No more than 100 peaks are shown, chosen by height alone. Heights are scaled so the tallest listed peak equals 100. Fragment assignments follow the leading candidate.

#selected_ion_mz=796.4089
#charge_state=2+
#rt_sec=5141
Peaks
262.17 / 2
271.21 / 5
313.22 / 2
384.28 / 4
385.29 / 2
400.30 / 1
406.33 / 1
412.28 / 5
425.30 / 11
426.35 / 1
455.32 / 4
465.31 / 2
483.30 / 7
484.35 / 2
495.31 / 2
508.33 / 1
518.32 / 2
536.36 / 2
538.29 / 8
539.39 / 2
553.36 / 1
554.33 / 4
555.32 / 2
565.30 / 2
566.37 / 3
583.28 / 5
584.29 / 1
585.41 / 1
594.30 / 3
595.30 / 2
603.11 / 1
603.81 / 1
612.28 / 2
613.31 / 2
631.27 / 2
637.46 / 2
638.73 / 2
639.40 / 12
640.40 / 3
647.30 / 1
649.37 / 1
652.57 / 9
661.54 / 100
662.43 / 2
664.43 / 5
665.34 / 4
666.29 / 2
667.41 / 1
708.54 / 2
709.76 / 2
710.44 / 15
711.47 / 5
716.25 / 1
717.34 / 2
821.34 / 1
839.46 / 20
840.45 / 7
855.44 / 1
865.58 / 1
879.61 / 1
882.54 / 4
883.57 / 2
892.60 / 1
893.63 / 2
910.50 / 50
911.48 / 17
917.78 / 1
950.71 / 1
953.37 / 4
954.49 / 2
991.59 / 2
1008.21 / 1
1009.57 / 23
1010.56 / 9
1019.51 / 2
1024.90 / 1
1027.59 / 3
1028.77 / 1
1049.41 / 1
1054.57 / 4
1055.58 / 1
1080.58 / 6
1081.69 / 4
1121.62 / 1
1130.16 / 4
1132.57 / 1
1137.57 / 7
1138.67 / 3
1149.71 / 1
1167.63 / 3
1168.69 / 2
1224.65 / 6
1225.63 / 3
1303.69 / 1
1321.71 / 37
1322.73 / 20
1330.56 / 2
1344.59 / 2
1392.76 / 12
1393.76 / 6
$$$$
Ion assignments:
271.21,b3
425.30,y3
426.35,y3 iso1
455.32,b5
495.31,b6-NH3
538.29,y4
539.39,y4 iso1
566.37,b7-NH3
583.28,b7
584.29,b7 iso1
639.40,y5
640.40,y5 iso1
652.57,y13-H2O++
661.54,y13++
664.43,b8-H2O
710.44,y6
711.47,y6 iso1
839.46,y7
840.45,y7 iso1
882.54,b10
883.57,b10 iso1
910.50,y8
911.48,y8 iso1
953.37,b11
954.49,b11 iso1
1009.57,y9
1010.56,y9 iso1
1054.57,b12
1055.58,b12 iso1
1080.58,y10
1081.69,y10 iso1
1137.57,y11
1138.67,y11 iso1
1167.63,b13
1168.69,b13 iso1
1224.65,y12
1225.63,y12 iso1
1321.71,y13
1322.73,y13 iso1
1330.56,b14
1392.76,y14
1393.76,y14 iso1
Shortlist:
1. AQAPSGAVAEATLYSR | 99%
Mods: none
Elemental formula: C68H110N20O24
Matched intensity: 80%
Bonds covered: 13 of 15
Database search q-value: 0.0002

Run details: Protease: trypsin. Fragment ions were generated by CID. MS2 resolution: low (0.5 m/z tolerance).